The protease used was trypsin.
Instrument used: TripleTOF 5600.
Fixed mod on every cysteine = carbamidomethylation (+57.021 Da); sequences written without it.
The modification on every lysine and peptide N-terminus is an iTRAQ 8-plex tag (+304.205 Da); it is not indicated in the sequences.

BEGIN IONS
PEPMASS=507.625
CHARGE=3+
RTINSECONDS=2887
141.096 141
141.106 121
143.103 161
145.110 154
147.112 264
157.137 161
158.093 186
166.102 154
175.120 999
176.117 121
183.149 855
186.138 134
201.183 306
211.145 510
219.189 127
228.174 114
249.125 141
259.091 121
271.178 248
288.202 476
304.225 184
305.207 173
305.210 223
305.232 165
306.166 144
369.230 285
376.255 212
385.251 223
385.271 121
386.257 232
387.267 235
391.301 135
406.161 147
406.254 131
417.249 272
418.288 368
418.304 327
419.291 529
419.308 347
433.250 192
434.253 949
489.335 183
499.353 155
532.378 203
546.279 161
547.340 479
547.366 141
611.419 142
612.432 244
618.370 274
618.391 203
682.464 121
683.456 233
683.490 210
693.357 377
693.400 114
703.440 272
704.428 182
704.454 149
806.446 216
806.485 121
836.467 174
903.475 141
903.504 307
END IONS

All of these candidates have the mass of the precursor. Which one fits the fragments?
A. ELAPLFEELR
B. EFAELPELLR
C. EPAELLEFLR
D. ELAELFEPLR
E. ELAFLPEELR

Choose A, ELAPLFEELR. Matches (b and y ions) = 10 for A, 3 for B, 3 for C, 7 for D and 8 for E.

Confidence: near certain, 99%
Fragment ions:
- 175.120: y1
- 288.202: y2
- 417.249: y3
- 546.279: y4
- 693.357: y5
- 806.446: y6
- 903.504: y7
- 434.253: b1
- 547.340: b2
- 618.370: b3
- 158.093: y1-NH3
- 271.178: y2-NH3
- 406.254: a1
- 406.161: FEE internal